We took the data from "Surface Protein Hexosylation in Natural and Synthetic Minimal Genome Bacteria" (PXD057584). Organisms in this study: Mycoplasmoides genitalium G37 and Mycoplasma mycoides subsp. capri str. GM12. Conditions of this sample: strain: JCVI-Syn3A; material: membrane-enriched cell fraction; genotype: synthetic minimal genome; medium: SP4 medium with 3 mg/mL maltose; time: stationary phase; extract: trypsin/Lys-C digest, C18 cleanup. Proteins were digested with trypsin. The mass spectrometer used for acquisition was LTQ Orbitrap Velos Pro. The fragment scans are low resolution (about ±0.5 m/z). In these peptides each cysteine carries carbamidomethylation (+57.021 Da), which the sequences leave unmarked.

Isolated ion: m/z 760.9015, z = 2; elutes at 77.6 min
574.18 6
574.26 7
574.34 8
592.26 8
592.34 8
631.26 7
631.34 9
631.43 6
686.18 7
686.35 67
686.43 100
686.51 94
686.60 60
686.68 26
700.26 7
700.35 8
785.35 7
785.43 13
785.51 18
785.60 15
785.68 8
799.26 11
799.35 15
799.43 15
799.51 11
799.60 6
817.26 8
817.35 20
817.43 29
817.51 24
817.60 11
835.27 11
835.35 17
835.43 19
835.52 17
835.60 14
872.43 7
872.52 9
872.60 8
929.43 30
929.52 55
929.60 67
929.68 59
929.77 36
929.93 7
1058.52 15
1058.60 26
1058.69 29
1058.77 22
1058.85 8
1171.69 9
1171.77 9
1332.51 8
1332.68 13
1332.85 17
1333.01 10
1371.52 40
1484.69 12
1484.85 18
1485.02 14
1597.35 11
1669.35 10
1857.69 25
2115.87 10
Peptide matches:
  EGYLEGSVPLSTLR	90%
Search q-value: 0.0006
Source protein: Small ribosomal subunit protein uS3 (rpsC, Q6MSN1)
Residues: 169-182
Precursor neutral mass: 1519.788 Da
Cleavage: one end was not made by the enzyme
Order not fixed by the main ion series: E1-Y3, P9-R14
Identified fragments:
- b5-H2O, 574.34
- b5, 592.34
- b6-H2O, 631.34
- y6, 686.43
- y7, 785.51
- b8-H2O, 817.43
- b8, 835.43
- y8, 872.52
- y9, 929.60
- y10, 1058.69
- y11, 1171.69